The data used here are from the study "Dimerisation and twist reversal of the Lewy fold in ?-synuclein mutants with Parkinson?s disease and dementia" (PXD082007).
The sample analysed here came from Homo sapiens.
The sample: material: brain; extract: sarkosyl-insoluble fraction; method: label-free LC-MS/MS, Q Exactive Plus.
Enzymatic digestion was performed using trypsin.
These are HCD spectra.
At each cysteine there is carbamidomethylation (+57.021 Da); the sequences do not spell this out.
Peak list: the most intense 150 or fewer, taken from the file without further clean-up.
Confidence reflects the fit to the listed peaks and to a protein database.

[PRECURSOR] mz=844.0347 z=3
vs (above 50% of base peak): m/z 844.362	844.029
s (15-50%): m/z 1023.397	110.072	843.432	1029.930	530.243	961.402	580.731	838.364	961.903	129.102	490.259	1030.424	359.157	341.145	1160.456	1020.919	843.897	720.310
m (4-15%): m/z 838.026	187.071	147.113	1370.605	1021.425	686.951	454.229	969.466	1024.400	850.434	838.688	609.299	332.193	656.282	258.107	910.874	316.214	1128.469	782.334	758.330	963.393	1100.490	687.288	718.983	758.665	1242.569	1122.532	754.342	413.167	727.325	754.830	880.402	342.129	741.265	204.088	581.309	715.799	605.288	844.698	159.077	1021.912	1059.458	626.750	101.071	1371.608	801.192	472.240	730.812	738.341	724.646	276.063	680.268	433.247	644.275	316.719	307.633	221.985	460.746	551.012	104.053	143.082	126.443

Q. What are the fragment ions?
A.
147.113 → y(1)
332.193 → y(3)
433.247 → y(4)
490.259 → y(5)
605.288 → y(6)
720.310 → y(7)
1023.397 → y(10)
1160.456 → y(11)
580.731 → y(11) 2+
680.268 → y(13) 2+
715.799 → y(14) 2+
910.874 → y(18) 2+
961.402 → y(19) 2+
1029.930 → y(20) 2+
758.330 → y(22) 3+
187.071 → b(2)
258.107 → b(3)
359.157 → b(4)
472.240 → b(5)
609.299 → b(6)
969.466 → b(10)
1100.490 → b(11)
1242.569 → b(13)
1370.605 → b(14)
754.342 → b(15) 2+
963.393 → b(19) 2+
1020.919 → b(20) 2+
1128.469 → b(23) 2+
129.102 → y(1)-H2O
341.145 → b(4)-H2O
454.229 → b(5)-H2O
880.402 → b(9)-H2O
159.077 → a(2)
838.026 → p-H2O 3+
838.364 → p-NH3 3+
844.029 → p 3+
143.082 → internal AA
101.071 → imm. Q
104.053 → imm. M
110.072 → imm. H
758.665 → y(22) 3+ isotope
844.362 → p 3+ isotope
844.698 → p 3+ 2nd isotope
961.903 → y(19) 2+ isotope
1021.425 → b(20) 2+ isotope
1024.400 → y(10) isotope
1030.424 → y(20) 2+ isotope
1371.608 → b(14) isotope

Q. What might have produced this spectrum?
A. DAATLHTSTAMAAQHGMDDDGTGQK (0.99)